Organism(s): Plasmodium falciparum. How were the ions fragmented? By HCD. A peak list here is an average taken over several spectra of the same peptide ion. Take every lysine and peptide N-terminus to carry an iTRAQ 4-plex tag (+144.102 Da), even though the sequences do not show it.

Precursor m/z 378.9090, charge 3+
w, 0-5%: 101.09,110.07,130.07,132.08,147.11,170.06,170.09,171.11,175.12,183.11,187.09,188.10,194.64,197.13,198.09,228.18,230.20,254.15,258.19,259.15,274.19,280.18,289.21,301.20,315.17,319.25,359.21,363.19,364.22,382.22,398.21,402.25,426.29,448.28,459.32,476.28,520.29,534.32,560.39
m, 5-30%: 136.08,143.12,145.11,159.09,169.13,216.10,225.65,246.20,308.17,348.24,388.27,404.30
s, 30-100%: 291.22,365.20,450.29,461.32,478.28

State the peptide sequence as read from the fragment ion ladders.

The neutral mass is 1133.705 Da for the 3+ precursor at m/z 378.9090.

y series, reading in from the C-terminus, initial value water plus a proton (19.018):
y1 291.22: +272.20 = K(+144.10)
y2 404.30: +113.08 = L/I
y3 461.32: +57.02 = G
y4 560.39: +99.07 = V
Subtracting the last y ion from MH+: 574.32 = an unresolved gap

b series, N-terminal end first, starting from the mass of a proton (1.007):
b1 308.17: +307.16 = Y with the terminal +144.10
b2 365.20: +57.03 = G
b3 478.28: +113.08 = L/I

Given the precursor mass, the b ion at 478.28 and the y ion at 560.39 break bonds that are 97.05 apart: P

Answer: the peptide is YGIPVGLK, with calculated mass 1133.705 Da. The ladders do not distinguish L from I.

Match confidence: 99%
Assignments: 291.22 is y1 | 478.28 is b3 | 450.29 is a3 | 461.32 is y3 | 365.20 is b2 | 145.11 is whole tag | 404.30 is y2 | 143.12 is int GI-CO | 169.13 is int PV-CO | 308.17 is b1 | 136.08 is Imm-Y | 560.39 is y4 | 254.15 is int PVG | 280.18 is a1 | 274.19 is y1-NH3 | 197.13 is int PV | 171.11 is int GI